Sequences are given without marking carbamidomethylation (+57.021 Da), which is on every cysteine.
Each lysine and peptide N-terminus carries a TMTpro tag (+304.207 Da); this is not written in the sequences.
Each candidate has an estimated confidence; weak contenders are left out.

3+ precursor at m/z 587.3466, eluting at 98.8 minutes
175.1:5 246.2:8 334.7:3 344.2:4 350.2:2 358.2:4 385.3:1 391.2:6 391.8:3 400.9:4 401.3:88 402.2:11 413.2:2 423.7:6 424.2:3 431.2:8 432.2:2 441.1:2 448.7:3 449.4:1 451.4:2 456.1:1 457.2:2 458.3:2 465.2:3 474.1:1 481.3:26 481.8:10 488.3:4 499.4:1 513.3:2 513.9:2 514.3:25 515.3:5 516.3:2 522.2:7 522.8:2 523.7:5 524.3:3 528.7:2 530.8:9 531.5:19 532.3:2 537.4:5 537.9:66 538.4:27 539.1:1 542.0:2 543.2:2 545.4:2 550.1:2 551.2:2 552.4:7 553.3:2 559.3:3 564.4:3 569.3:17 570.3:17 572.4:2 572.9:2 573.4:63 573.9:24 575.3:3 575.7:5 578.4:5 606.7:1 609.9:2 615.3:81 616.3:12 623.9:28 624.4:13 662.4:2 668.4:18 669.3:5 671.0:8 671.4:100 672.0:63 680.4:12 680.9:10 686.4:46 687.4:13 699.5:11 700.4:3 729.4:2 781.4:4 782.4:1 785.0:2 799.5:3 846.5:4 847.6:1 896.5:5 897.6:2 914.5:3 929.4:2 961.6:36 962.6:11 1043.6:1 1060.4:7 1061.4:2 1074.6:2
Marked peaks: y1 +R (175.1), y3 +PE (401.3), y4 +I (514.3), y6 +AT (686.4), y7 +I (799.5), y8 +D (914.5), y12++ (672.0), b4 (699.5), b5 +F (846.5), b6 +D (961.6), b6++ (481.3), b7 +I (1074.6), b7++ (537.9), b8++ +A (573.4), b9++ +T (623.9), b10++ +I (680.4), y6-H2O (668.4), y7-H2O (781.4), y8-H2O (896.5), b8-H2O++ (564.4), y9++ or b2 (531.5), y5 or y11++ (615.3), y3 13C (402.2), y4 13C (515.3), y6 13C (687.4), b4 13C (700.4), y7-H2O 13C (782.4), b5 13C (847.6), y8-H2O 13C (897.6), b6 13C (962.6)
Ranking: {"LLPAFDIATIPER": "99%"}
Molecular formula: C76[13C]7H135N17[15N]2O22 | Precursor error: -1.4 ppm | Share of listed intensity explained: 61% | Cleavages seen: 9 of 12 | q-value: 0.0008 | Source protein: Neopullulanase / Maltodextrin glucosidase (KY5_2221c, A0A291Q692) | Position in protein: 346-358 | Species: Streptomyces formicae | Observed mass: 1759.018 Da | Specificity: one end was not made by the enzyme | Order taken from the database: L2-A4, P11-E12

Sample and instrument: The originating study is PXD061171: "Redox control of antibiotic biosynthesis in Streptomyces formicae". The biological source of the sample is Streptomyces formicae. Recorded for this sample: material: whole-cell biomass; medium: SFM agar; time: 5 days growth. The proteins had been digested by trypsin. The peptide ions were fragmented by CID; the mass spectrometer was Orbitrap Eclipse. Fragment tolerance: 0.5 m/z.